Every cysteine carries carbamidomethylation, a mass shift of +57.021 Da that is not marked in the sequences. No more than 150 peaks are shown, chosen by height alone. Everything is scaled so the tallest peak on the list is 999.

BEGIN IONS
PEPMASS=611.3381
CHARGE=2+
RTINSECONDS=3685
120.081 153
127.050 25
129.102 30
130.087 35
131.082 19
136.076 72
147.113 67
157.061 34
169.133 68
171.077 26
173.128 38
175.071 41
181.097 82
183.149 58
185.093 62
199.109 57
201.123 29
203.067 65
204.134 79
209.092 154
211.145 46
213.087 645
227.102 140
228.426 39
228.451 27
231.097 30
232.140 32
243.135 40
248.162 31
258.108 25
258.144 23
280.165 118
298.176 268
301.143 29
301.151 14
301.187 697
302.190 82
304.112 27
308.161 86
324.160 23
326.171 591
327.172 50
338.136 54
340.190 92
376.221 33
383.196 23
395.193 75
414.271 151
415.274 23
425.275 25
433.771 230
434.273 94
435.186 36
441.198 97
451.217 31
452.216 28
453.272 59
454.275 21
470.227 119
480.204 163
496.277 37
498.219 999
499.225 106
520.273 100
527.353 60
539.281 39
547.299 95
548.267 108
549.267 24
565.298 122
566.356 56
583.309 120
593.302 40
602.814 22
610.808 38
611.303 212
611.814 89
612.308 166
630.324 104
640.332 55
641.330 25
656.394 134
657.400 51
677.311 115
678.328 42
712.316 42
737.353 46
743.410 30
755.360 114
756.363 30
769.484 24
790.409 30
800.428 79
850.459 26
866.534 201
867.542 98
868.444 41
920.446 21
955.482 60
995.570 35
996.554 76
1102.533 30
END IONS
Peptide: EPEPLEILPGK
Confidence: 99%
PTMs: none
Molecular formula: C56H92N12O18
Monoisotopic mass: 1220.6653 Da
Explained intensity: 31%
From protein: Titin (Ttn, A0A8I5ZUN3)
Residues: 5409-5419
Order not fixed by the main ion series: E1-P2
Annotation:
129.102: y1-H2O
130.087: y1-NH3
147.113: y1
199.109: a2
204.134: y2
209.092: b2-H2O
227.102: b2
301.187: y3
302.190: y3 M+1
338.136: b3-H2O
414.271: y4
415.274: y4 M+1
433.771: y8++
434.273: y8++ M+1
435.186: b4-H2O
453.272: internal-PLEI
454.275: internal-PLEI M+1
527.353: y5
548.267: b5-H2O
549.267: b5-H2O M+1
566.356: internal-PLEIL
656.394: y6
657.400: y6 M+1
677.311: b6-H2O
769.484: y7
866.534: y8
867.542: y8 M+1
995.570: y9

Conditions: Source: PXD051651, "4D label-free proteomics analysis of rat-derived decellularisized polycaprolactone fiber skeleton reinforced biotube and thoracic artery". This one is from Rattus norvegicus. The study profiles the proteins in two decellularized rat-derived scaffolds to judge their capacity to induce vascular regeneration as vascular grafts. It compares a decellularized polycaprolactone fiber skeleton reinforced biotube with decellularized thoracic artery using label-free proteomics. Conditions of this sample: material: decellularized polycaprolactone fiber reinforced biotube. Cleaved with trypsin. The instrument was Orbitrap Fusion, and the fragmentation method was HCD.